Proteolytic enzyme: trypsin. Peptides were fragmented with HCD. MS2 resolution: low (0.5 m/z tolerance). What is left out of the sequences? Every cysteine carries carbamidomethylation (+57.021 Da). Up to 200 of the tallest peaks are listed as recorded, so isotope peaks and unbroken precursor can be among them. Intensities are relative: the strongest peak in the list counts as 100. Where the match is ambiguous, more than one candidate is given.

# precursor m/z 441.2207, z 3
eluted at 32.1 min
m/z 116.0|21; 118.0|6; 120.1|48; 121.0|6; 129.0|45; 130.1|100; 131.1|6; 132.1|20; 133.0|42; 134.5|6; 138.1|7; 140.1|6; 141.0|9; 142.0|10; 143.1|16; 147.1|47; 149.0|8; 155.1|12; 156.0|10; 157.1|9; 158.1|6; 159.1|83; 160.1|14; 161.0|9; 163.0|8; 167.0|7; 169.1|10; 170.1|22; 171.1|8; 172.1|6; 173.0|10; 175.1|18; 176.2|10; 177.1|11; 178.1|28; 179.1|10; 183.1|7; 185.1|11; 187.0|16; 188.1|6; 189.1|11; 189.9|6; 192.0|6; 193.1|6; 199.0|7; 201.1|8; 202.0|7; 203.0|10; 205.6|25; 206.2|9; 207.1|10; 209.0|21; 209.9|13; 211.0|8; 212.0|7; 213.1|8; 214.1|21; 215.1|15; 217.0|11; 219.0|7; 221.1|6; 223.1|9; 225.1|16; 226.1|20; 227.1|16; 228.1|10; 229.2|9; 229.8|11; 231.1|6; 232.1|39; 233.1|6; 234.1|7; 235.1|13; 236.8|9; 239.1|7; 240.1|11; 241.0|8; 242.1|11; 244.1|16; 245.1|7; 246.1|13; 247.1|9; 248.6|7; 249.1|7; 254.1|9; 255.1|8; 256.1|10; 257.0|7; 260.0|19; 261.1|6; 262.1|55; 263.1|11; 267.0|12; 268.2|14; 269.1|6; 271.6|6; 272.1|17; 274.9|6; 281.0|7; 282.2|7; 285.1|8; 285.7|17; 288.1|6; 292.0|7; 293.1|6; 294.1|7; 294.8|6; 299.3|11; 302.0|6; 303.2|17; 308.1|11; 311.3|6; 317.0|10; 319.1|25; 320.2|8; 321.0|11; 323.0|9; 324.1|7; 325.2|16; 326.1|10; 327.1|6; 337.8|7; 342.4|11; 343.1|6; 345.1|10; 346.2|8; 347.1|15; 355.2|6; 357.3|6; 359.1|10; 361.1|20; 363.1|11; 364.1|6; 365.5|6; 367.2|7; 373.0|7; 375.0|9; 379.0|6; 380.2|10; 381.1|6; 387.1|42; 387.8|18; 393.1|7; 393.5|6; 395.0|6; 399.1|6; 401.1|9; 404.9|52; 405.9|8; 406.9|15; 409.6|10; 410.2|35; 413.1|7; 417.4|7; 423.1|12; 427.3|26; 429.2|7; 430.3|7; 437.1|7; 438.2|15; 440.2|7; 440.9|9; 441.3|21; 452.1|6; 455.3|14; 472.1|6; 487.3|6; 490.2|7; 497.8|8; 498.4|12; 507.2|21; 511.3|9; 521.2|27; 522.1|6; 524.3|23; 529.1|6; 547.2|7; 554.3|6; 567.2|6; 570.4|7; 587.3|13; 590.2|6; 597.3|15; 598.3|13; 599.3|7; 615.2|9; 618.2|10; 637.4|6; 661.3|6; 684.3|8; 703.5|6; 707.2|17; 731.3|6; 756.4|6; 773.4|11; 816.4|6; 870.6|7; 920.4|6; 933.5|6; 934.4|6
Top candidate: KRGICWCVDK - 0.85 / KRGLCWCVDK - 0.10
Elemental formula: C56H92N18O15S2 | Explained intensity: 18% | Bonds covered: 7 of 9 | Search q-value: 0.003 | Precursor neutral mass: 1320.640 Da
Fragment ions for the first candidate:
129.0 y1-H2O
130.1 y1-NH3
147.1 y1
159.1 imm W
262.1 y2
285.1 b2
308.1 b5++
361.1 y3
455.3 b4
521.2 y4
522.1 y4 isotope
597.3 y9++ or b5-H2O
615.2 b5
707.2 y5